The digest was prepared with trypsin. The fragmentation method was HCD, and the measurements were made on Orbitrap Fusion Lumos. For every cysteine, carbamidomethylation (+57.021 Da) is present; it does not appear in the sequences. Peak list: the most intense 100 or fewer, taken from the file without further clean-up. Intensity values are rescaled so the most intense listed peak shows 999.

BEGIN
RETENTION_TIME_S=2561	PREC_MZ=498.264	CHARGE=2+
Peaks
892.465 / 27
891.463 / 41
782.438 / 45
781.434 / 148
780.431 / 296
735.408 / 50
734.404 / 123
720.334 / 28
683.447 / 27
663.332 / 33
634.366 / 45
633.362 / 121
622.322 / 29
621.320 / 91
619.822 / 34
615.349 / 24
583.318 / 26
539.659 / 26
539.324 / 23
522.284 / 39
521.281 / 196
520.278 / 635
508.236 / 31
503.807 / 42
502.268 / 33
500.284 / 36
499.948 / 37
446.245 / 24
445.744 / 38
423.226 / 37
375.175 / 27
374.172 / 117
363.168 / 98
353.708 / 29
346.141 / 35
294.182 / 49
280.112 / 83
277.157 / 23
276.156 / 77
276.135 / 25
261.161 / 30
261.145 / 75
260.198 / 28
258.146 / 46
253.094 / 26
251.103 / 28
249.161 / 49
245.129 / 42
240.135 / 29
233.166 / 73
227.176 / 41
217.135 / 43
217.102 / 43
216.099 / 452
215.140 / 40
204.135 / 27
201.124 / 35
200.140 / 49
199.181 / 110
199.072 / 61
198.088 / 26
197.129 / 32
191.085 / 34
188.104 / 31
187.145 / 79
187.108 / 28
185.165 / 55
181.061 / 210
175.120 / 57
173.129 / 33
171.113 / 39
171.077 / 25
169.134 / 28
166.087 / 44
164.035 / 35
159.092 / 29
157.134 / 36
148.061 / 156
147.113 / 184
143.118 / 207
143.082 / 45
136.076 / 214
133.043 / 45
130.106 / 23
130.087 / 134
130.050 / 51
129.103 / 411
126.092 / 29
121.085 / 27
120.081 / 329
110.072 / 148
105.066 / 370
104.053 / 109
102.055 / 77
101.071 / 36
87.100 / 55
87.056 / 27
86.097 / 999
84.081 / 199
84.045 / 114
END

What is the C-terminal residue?
K, lysine.

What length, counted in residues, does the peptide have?
Residues: 8.

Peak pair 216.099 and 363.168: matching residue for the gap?
The distance between the peaks is 147.069, which fits the residue mass of phenylalanine (F), 147.068.

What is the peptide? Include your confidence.
SQFLPFEK
Match confidence: firm

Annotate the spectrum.
147.113 y1, 276.156 y2, 423.226 y3, 520.278 y4, 633.362 y5, 780.431 y6, 216.099 b2, 363.168 b3, 129.103 y1-H2O, 130.087 y1-NH3, 258.146 y2-H2O, 502.268 y4-H2O, 615.349 y5-H2O, 891.463 y7-NH3, 445.744 y7-H2O(2+), 198.088 b2-H2O, 199.072 b2-NH3, 346.141 b3-NH3, 188.104 a2, 217.135 int(PF-CO), 233.166 int(FL-CO), 245.129 int(PF), 261.161 int(FL), 276.135 int(QF), 374.172 int(PFE), 84.045 imm. E-H2O, 84.081 imm. K-NH3, 86.097 imm. L/I, 101.071 imm. Q, 102.055 imm. E, 120.081 imm. F, 87.100 imm. L/I isotope, 121.085 imm. F isotope, 130.106 y1-H2O isotope, 217.102 b2 isotope, 277.157 y2 isotope, 375.175 int(PFE) isotope, 446.245 y7-H2O(2+) isotope, 521.281 y4 isotope, 522.284 y4 2nd isotope, 634.366 y5 isotope, 781.434 y6 isotope, 782.438 y6 2nd isotope, 892.465 y7-NH3 isotope

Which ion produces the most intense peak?
The ion imm. L/I gives the peak at m/z 86.097; it corresponds to the immonium ion of leucine or isoleucine.

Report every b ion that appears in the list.
b2 and b3.

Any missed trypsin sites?
No site was missed.

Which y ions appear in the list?
y1, y2, y3, y4, y5 and y6.